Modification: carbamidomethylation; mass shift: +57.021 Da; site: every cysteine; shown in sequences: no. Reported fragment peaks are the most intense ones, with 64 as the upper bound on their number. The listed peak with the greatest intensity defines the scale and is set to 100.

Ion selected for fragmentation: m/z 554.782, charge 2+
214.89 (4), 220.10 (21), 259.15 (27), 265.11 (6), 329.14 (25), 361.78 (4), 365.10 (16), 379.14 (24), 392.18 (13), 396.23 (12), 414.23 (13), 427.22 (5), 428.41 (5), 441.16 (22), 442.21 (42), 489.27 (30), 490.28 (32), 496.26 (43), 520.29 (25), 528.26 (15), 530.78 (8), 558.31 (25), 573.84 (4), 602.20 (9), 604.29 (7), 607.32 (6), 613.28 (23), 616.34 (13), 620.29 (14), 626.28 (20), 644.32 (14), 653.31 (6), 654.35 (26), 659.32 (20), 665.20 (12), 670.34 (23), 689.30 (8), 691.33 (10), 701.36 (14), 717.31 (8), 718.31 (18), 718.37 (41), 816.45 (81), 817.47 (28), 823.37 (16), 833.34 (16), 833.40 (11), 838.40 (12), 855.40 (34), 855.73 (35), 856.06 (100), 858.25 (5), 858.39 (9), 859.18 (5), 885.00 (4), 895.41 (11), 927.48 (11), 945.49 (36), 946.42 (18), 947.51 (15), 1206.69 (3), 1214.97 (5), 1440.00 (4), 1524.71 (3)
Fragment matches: 489.27 y4 | 604.29 y5 | 816.45 y7 | 945.49 y8 | 392.18 b3 | 620.29 b5 | 833.40 b7 | 927.48 y8-H2O | 717.31 b6-NH3 | 265.11 a2
Peptide: YEVIDNVEK
Est. probability: 0.99
Matched intensity: 18%
Cleavages seen: 6 of 8
Protein match: Aldehyde-alcohol dehydrogenase (Cthe_0423, A3DCI2)
Species: Acetivibrio thermocellus
Residues the ladder does not order: N6-V7, E8-K9

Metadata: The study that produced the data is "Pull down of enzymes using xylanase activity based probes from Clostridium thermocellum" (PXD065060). Sample source (organism): Acetivibrio thermocellus DSM 2360. Sample details: strain: DSM 2360; material: secretome; medium: MTC medium with cellobiose. Proteolytic enzyme: trypsin. Source instrument: timsTOF HT.